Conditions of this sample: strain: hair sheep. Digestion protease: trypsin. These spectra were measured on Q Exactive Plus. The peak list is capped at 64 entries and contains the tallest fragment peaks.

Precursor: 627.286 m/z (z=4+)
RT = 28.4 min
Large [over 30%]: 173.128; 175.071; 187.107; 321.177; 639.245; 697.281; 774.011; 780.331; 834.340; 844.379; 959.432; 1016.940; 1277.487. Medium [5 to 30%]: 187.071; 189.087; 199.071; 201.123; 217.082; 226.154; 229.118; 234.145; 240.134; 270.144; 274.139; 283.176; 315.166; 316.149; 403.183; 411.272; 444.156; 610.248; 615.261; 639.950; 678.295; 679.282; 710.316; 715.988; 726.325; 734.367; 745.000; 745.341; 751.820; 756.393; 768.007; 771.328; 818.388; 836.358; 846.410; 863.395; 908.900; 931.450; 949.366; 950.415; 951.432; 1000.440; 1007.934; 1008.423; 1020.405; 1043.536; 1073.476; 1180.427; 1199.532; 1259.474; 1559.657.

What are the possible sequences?
SVSSLDTEKGPKPC(+57.02)ADHSC(+57.02)ESSK - firm, 99%

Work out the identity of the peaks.
173.128: internal-SL-CO, 175.071: internal-SS, 187.071: internal-AD, 187.107: b2, 189.087: internal-DT-CO, 199.071: internal-DT-H2O, 201.123: internal-SL, 217.082: internal-DT, 226.154: internal-PK, 229.118: internal-LD, 234.145: y2, 274.139: b3, 283.176: internal-KGP, 315.166: internal-EKG, 316.149: internal-SLD, 321.177: y3, 403.183: internal-SSLD, 411.272: internal-KGPK, 444.156: internal-PC(+57.02)AD, 610.248: y5, 639.245: y11++, 639.950: y17+++, 678.295: y18+++, 697.281: y6, 715.988: y19+++, 745.000: y20+++, 745.341: y20+++ isotope, 751.820: y13++, 771.328: y14-H2O++, 774.011: y21+++, 780.331: y14++, 834.340: y7, 844.379: y15++, 908.900: y16++, 949.366: y8, 950.415: y17-H2O++, 959.432: y17++, 1007.934: y18-H2O++, 1008.423: y18-NH3++, 1016.940: y18++, 1020.405: y9, 1073.476: y19++, 1180.427: y10, 1259.474: y11-H2O, 1277.487: y11, 1559.657: y14

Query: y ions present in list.
y2, y3, y5, y6, y7, y8, y9, y10, y11, y13, y14, y15, y16, y17, y18, y19, y20 and y21.

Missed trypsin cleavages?
missed=1; after K9.

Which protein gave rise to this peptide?
Zona pellucida binding protein (ZPBP, A0AC11BD33), residues 234 to 256.

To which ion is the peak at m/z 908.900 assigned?
m/z 908.900: y16++, the last 16 residues (EKGPKPCADHSCESSK), charge 2+.